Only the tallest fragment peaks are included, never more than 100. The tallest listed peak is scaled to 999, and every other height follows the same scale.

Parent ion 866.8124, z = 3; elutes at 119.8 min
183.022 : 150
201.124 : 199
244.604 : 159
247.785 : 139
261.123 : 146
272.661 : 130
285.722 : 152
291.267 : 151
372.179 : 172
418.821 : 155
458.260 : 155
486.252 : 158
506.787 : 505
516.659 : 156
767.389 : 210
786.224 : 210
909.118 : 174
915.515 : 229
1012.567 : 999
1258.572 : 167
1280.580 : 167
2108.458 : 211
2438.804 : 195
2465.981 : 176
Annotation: [(372.179, "internal-EIE"), (458.260, "y8^2"), (506.787, "y9^2"), (915.515, "y8"), (1012.567, "y9")]
Possible identities:
1. GPTVMLHVPVEIEAIPIFHAIAMI, probability 0.60

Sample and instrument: The sample was sourced from Sparus aurata. Experimental condition: material: liver; trial: overcrowding; time: 54 days. Proteolytic enzyme: trypsin. Recorded on Q Exactive.